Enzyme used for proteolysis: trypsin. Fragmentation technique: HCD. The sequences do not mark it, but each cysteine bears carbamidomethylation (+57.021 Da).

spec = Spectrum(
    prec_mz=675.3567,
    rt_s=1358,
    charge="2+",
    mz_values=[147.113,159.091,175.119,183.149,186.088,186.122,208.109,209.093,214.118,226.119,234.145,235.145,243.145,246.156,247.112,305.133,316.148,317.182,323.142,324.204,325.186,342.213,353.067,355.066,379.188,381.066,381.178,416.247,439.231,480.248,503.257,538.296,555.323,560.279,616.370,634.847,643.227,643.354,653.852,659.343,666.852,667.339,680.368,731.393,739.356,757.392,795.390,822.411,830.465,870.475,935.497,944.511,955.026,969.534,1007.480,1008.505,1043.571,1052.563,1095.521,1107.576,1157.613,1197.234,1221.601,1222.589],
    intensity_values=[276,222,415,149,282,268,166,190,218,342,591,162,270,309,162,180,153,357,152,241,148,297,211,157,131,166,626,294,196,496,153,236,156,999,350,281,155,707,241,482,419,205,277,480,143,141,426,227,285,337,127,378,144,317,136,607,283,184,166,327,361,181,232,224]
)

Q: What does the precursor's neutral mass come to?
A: The expression (m/z − 1.00728) × 2 evaluates to 1348.699 Da.

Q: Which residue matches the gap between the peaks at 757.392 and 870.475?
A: Subtraction gives 113.083, which matches the residue mass of leucine or isoleucine (L/I) (113.084).

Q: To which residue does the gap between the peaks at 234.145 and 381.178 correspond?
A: The step is 147.033; methionine (M) with oxidation has residue mass 147.035 and matches it.

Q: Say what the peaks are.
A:
381.178: y3
1008.505: y9
234.145: y2
480.248: y4
731.393: y7-CH4SO
795.390: y7
666.852: prec-NH3++
1157.613: y11-CH4SO
317.182: y3-CH4SO
616.370: y6-CH4SO
226.119: b2-NH3
870.475: b8
1107.576: y10
969.534: b9
342.213: b3
416.247: y4-CH4SO
830.465: y8-CH4SO
1043.571: y10-CH4SO
680.368: y6
147.113: y1
243.145: b2
324.204: b3-H2O
538.296: b5-NH3
1221.601: y11
439.231: b4-NH3
555.323: b5
316.148: int(DSI)
325.186: b3-NH3
757.392: b7

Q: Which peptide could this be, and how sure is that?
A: KNVNVDSIVM(ox)SK - almost certain

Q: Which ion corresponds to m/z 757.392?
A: m/z 757.392 is identified as b7, representing the first 7 residues (KNVNVDS), charge 1+.

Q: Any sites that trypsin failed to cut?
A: missed=1; after K1.

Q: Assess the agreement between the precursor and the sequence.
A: Error in ppm: -2.4 (calculated m/z 675.3583).

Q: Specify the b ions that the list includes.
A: b2, b3, b5, b7, b8 and b9.